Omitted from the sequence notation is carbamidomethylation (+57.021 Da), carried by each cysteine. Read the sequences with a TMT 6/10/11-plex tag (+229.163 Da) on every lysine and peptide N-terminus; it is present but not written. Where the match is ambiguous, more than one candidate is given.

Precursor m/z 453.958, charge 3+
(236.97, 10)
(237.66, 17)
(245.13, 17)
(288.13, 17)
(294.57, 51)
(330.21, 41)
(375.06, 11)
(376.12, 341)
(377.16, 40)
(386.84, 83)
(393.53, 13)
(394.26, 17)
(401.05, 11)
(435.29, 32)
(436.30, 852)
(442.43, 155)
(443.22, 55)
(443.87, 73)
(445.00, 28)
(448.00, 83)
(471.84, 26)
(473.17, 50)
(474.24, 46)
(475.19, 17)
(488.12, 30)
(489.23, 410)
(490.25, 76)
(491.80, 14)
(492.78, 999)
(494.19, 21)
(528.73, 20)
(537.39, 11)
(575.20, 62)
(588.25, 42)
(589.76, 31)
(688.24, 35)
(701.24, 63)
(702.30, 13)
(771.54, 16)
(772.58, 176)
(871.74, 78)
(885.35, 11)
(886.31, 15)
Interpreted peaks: 376.12: y(1) +K, 489.23: y(2) +L, 330.21: y(4)(2+) +VA, 772.58: y(5) +L, 386.84: y(5)(2+), 473.17: b(3) +VSG, 588.25: b(4) +D, 294.57: b(4)(2+), 701.24: b(5) +L, 436.30: b(7)(2+) +VA, 492.78: b(8)(2+) +L, 435.29: y(6)-H2O(2+), 448.00: p-H2O(3+), 377.16: y(1) M+1, 490.25: y(2) M+1, 702.30: b(5) M+1
Top candidate: VSGDLVALK 0.85; or LSDGVAVLK 0.05
PTMs: only the fixed ones
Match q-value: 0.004
From protein: Mitogen-activated protein kinase kinase kinase kinase 1 (MAP4K1, Q92918)
Measured neutral mass: 1358.852 Da
Residues the ladder does not order: V1-G3, V6-A7

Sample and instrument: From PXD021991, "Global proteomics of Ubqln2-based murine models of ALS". Species listed for the study: Homo sapiens and Mus musculus. Experimental condition: material: hippocampus; tmt channels: Ubqln2 knockout and wild type littermates mixed; method: TMT10-plex SPS-MS3, Orbitrap Fusion; fraction: 12. Enzyme: trypsin. Peptide fragmentation: CID. Low-resolution MS/MS; allow 0.5 m/z on fragment masses.